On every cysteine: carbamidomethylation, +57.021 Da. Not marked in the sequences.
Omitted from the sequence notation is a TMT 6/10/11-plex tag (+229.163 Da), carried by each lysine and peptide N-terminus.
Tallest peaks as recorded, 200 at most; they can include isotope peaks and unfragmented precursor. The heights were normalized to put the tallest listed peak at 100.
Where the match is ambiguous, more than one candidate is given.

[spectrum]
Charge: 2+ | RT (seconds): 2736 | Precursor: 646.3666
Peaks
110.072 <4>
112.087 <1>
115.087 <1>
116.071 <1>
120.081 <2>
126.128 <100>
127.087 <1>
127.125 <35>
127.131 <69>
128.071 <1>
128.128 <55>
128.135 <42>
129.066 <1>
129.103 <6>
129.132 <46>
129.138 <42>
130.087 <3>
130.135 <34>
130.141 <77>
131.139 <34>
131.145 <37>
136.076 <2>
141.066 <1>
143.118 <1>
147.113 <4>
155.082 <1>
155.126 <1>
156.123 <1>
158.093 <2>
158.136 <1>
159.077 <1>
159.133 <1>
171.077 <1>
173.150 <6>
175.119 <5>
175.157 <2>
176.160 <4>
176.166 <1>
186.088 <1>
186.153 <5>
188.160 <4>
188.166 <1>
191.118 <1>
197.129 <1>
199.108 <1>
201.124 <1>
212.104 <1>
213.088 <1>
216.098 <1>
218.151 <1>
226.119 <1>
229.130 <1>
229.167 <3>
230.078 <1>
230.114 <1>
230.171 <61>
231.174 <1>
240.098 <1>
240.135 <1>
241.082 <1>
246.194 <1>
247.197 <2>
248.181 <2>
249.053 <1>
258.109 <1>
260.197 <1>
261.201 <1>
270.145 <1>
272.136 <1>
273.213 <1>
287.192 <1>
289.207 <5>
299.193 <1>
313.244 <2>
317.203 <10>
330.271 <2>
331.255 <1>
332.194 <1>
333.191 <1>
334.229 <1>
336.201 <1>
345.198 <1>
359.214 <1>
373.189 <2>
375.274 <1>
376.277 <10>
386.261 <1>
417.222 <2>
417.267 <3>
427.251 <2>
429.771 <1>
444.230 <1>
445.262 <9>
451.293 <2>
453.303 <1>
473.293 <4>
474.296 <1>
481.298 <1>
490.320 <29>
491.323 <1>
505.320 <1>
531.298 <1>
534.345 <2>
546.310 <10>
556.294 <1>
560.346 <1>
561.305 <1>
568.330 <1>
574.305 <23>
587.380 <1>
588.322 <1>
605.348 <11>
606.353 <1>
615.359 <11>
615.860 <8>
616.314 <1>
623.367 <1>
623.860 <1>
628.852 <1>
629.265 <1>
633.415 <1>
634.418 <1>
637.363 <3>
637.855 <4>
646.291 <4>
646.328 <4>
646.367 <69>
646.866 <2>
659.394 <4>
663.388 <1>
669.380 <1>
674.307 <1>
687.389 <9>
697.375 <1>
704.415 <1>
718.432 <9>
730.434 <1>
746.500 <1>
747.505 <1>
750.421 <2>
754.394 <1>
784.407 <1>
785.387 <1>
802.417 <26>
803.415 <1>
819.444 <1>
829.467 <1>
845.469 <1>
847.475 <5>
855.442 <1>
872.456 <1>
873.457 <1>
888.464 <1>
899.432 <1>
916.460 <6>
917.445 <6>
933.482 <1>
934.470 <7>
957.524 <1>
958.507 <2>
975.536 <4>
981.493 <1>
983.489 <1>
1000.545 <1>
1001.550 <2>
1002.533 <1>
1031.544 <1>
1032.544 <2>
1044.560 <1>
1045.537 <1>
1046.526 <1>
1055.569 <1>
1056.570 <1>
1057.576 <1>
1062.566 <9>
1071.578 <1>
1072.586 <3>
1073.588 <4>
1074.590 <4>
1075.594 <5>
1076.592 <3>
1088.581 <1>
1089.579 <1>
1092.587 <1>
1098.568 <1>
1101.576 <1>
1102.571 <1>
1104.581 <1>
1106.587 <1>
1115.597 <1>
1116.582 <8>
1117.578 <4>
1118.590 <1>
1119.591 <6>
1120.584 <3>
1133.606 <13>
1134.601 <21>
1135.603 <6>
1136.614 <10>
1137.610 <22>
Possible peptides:
1. SQEIDNK 95%
Monoisotopic mass: 1290.7185 Da
Bonds covered: 6 of 6
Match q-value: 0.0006
Residues whose order the peaks leave open: none
Marked peaks: reporter 126.128, reporter 130.141, reporter 127.131, p++ 646.367, intact tag 230.171, reporter 128.128, reporter 129.132, reporter 128.135, reporter 129.138, reporter 131.145, reporter 127.125, reporter 130.135, reporter 131.139, y2 490.320, b5 802.417, b3 574.305, y3 605.348, b1 317.203, a3 546.310, y1 376.277, b4 687.389, y4 718.432, b2 445.262, b6 916.460, y5 847.475, a1 289.207, y6 975.536, y2-NH3 473.293, p-NH3++ 637.855, a4 659.394, a2 417.267, p-H2O++ 637.363, y6-NH3 958.507, p++ M+1 646.866, b2-H2O 427.251, intact tag M+1 231.174, y3-NH3 588.322, a6 888.464, y5-H2O 829.467, b4-H2O 669.380, y2-NH3 M+1 474.296, b5-NH3 785.387, y6-H2O 957.524, b5 M+1 803.415, b5-H2O 784.407, b3-H2O 556.294, b6-NH3 899.432, y3 M+1 606.353, y2 M+1 491.323

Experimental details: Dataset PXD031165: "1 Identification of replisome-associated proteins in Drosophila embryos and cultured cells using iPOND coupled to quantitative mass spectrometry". Sample: Drosophila melanogaster. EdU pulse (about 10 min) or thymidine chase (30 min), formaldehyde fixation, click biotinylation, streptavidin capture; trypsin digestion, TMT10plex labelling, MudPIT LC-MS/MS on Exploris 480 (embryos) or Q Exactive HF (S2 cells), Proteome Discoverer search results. Sample conditions: extract: iPOND streptavidin pull-down of EdU-labelled nascent chromatin; multiplexed conditions: EdU pulse and thymidine chase replicates. Protease used: trypsin. Frag. method: HCD.